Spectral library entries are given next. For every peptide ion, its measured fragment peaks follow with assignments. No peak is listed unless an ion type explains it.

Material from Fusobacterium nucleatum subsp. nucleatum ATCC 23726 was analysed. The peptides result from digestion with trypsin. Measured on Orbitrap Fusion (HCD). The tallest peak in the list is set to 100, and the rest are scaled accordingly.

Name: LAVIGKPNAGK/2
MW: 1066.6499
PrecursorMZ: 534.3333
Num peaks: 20
129.10 53 y1-18
130.09 15 y1-17
147.11 34 y1
157.13 33 a2
185.13 74 b2
186.12 15 y2-18
204.13 18 y2
258.15 21 y3-17
275.17 9 y3
283.14 14 int PNA
284.20 27 b3
389.22 18 y4
392.74 19 y8(2+)
442.27 9 y9(2+)
469.24 7 y5-17
486.27 100 y5
614.36 10 y6
671.38 69 y7
784.47 50 y8
883.54 18 y9
Confidence: high

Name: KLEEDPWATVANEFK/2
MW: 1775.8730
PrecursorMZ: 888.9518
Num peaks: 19
147.11 53 y1
242.19 21 b2
294.18 68 y2
315.13 25 int ANE
353.22 30 b3-18
355.18 36 int PWA
371.23 28 b3
405.21 31 y3-18
414.20 24 int VANE
537.27 43 y4
597.29 20 b5-18
608.31 70 y5
615.30 91 b5
707.37 32 y6
808.42 45 y7
879.46 37 y8
969.47 18 b8
1070.52 19 b9
1162.59 100 y10
Confidence: fairly high

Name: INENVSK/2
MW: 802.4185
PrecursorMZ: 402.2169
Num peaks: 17
87.06 15 immonium N
102.05 12 immonium E
129.10 100 y1-18
130.09 38 y1-17
147.11 31 y1
200.14 14 a2
211.11 11 b2-17
216.13 20 y2-18
228.13 19 b2
234.15 92 y2
333.21 30 y3
430.23 20 y4-17
447.26 25 y4
558.29 13 y5-18
576.30 12 y5
673.31 17 y6-17
690.34 24 y6
Confidence: high